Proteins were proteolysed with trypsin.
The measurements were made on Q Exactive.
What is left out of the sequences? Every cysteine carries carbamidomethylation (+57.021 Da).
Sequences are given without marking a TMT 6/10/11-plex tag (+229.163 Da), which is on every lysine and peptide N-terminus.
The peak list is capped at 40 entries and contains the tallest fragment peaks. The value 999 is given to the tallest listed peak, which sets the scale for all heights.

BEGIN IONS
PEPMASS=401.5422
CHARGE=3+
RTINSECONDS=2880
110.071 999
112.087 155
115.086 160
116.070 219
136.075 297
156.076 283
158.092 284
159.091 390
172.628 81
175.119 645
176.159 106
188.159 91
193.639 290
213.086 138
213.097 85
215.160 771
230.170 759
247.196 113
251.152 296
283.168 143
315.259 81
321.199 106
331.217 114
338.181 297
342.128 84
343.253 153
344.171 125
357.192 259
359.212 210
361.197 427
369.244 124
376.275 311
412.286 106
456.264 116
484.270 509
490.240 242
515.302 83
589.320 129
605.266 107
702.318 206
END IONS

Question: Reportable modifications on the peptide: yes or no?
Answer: No modification to report.

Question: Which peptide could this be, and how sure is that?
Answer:
* RDPDEWR	99%

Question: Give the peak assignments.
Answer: 175.119 (y1) | 361.197 (y2) | 490.240 (y3) | 605.266 (y4) | 702.318 (y5) | 193.639 (b1^2) | 251.152 (b2^2) | 357.192 (b4^2) | 158.092 (y1-17) | 344.171 (y2-17) | 484.270 (b2-17) | 342.128 (internal PDE) | 112.087 (imm. R-17) | 159.091 (imm. W) | 230.170 (cleaved tag)

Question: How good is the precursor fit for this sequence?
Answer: The deviation from the calculated m/z of 401.5420 is +0.4 ppm.

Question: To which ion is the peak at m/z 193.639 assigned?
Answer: The annotation at m/z 193.639 is b1^2, which stands for the first residue (R), charge 2+.

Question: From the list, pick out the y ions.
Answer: y1, y2, y3, y4 and y5.

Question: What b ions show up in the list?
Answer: b1, b2 and b4.